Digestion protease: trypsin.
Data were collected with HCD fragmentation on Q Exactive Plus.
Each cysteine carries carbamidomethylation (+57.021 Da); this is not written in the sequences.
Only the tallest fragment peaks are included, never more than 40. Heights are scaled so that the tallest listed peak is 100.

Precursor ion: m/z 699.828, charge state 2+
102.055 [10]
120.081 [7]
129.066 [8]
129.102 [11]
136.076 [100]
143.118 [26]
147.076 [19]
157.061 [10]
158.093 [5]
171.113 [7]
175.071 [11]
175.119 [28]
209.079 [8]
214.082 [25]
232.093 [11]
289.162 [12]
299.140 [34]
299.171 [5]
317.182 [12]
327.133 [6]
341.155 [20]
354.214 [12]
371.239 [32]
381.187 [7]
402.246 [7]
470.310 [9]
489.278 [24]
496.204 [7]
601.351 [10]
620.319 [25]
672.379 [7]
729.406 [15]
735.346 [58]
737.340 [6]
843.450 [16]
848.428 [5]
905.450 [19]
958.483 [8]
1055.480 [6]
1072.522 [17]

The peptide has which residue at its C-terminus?
Residue: arginine (R).

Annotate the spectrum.
| m/z | ion |
|---|---|
| 175.12 | y1 +R |
| 371.24 | y3 +PV |
| 470.31 | y4 +V |
| 601.35 | y5 +M |
| 672.38 | y6 +A |
| 729.41 | y7 +G |
| 843.45 | y8 +N |
| 958.48 | y9 +D |
| 1072.52 | y10 +N |
| 327.13 | b2 +YY |
| 158.09 | y1-NH3 |
| 354.21 | y3-NH3 |
| 1055.48 | y10-NH3 |
| 299.14 | a2 |
| 129.07 | internal-GA |
| 136.08 | Y immonium |

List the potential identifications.
YYNDNGAMVPVR, high, 99%

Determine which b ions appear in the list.
b2.

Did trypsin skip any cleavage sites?
It has none.

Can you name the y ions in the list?
y1, y3, y4, y5, y6, y7, y8, y9 and y10.

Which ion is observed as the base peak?
Ion: Y immonium. m/z: 136.076. Corresponds to the immonium ion of tyrosine.